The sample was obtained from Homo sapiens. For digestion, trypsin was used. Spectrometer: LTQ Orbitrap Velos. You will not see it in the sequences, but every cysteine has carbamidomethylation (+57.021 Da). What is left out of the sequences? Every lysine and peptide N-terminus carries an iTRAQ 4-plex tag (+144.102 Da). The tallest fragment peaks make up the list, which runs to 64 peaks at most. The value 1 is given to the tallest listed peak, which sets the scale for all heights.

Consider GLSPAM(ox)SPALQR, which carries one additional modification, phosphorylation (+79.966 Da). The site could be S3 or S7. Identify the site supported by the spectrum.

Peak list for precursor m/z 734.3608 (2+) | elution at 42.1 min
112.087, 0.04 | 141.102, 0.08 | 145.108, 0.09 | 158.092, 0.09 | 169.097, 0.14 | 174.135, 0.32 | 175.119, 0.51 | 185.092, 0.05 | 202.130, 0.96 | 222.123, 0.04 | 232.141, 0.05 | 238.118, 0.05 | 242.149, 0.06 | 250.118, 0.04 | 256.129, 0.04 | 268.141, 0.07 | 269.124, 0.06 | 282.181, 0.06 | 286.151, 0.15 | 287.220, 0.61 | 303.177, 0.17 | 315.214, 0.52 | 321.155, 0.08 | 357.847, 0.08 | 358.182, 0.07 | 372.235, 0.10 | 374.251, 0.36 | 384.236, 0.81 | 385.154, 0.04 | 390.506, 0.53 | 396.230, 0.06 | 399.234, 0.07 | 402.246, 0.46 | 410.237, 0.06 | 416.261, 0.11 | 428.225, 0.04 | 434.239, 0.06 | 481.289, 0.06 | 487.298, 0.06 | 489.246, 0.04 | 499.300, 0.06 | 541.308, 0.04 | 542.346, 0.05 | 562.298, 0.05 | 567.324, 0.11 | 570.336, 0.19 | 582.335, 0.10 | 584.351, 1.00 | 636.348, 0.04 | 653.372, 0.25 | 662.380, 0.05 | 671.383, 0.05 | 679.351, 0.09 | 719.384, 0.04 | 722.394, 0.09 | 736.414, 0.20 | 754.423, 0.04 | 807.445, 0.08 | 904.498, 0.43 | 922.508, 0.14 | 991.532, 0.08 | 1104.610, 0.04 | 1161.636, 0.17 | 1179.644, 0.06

Ion(s) b(3) at 402.246, b(4) at 499.300 and b(5) at 570.336: match for S7, no match for S3. S7 carries the modification: GLSPAM(ox)S(ph)PALQR.

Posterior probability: 99%
Annotated peaks: y(5) at 584.351 | b(1) at 202.130 | b(3)-18 at 384.236 | a(2) at 287.220 | b(2) at 315.214 | y(1) at 175.119 | b(3) at 402.246 | a(3) at 374.251 | a(1) at 174.135 | y(6)-98 at 653.372 | b(5) at 570.336 | y(2) at 303.177 | y(2)-17 at 286.151 | PA internal at 169.097 | y(3) at 416.261 | y(5)-17 at 567.324 | cleaved tag at 145.108 | y(1)-17 at 158.092 | PA-28 internal at 141.102 | y(3)-17 at 399.234 | b(4) at 499.300 | LQ internal at 242.149 | b(4)-18 at 481.289 | y(4) at 487.298 | PAL internal at 282.181 | PALQ internal at 410.237 | SPA-18 internal at 238.118 | a(5) at 542.346 | SP internal at 185.092 | imm R-17 at 112.087 | SPA internal at 256.129